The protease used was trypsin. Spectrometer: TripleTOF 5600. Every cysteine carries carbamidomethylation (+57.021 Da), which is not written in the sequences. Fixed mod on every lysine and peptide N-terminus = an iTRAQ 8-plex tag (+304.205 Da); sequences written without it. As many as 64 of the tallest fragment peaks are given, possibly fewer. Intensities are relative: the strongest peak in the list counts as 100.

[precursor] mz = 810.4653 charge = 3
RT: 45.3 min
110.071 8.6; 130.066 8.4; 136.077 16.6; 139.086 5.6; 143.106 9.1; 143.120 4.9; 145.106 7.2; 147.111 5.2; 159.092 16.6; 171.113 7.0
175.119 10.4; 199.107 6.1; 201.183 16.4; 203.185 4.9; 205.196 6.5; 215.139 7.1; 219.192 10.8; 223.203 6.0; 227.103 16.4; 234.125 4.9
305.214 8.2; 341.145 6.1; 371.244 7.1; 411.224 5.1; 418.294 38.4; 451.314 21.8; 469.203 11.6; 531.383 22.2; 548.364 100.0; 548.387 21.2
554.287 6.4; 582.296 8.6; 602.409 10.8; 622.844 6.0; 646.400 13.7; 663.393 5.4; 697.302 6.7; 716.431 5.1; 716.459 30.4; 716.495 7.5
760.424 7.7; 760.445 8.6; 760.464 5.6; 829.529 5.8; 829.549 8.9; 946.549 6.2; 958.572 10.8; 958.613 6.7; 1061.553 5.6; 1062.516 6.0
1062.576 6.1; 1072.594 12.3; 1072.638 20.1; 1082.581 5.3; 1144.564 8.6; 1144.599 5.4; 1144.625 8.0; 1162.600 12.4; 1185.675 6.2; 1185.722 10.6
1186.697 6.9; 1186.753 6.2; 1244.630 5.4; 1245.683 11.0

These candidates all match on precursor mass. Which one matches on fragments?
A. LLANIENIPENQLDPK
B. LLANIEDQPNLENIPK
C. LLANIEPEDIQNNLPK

A, that is, LLANIENIPENQLDPK. Matched b and y ions stand at 12 for A, 8 for B and 8 for C.

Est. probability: 0.99
Peak annotations: 341.145: int(PEN); 418.294: b1+; 451.314: y1+; 469.203: int(PENQ); 531.383: b2+; 548.364: y2+; 602.409: b3+; 622.844: y8++; 663.393: y3+; 716.459: b4+; 829.549: b5+; 958.572: b6+; 1072.638: b7+; 1185.722: b8+